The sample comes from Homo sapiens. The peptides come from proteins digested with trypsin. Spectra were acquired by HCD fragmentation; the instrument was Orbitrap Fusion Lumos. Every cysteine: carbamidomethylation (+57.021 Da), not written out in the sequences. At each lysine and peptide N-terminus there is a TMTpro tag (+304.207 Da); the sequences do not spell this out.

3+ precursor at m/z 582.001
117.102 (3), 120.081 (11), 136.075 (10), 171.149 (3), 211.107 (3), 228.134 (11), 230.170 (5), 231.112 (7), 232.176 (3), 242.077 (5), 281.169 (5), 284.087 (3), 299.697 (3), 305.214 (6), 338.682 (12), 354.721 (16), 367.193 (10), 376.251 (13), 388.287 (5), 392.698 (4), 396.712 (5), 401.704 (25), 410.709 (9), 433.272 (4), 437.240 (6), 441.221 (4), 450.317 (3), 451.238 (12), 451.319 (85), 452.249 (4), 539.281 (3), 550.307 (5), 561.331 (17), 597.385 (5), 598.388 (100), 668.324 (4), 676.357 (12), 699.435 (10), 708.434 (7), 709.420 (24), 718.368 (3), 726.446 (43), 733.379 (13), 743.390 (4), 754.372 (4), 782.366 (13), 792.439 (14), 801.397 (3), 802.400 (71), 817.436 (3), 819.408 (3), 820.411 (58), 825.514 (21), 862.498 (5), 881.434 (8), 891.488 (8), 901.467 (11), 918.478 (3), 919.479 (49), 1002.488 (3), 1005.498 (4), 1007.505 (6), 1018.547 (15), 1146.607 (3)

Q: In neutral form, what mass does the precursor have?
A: That works out to 1742.981 Da: (m/z − 1.00728) × 3.

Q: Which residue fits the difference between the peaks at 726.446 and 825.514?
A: Delta = 99.068; match: valine (V) (residue mass 99.068).

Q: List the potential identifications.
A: AGQDGSVVQFK
Match probability: 99%
Close rivals: nothing close

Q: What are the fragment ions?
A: imm F 120.081 | int(VQ) 228.134 | y2++ 299.697 | intact tag 305.214 | b1 376.251 | b2 433.272 | y1 451.319 | b3 561.331 | y2 598.388 | b4 676.357 | y3-H2O 708.434 | y3-NH3 709.420 | y3 726.446 | b5 733.379 | b6-H2O 802.400 | b6 820.411 | y4 825.514 | a7 891.488 | b7-H2O 901.467 | b7 919.479 | b8 1018.547 | b9 1146.607

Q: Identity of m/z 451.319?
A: Ion: y1. m/z: 451.319. Corresponds to the last residue (K), charge 1+.

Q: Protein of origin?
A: Small ubiquitin-related modifier 3 (SUMO3, P55854), residues 22 to 32; number of other genes with the same peptide: 2.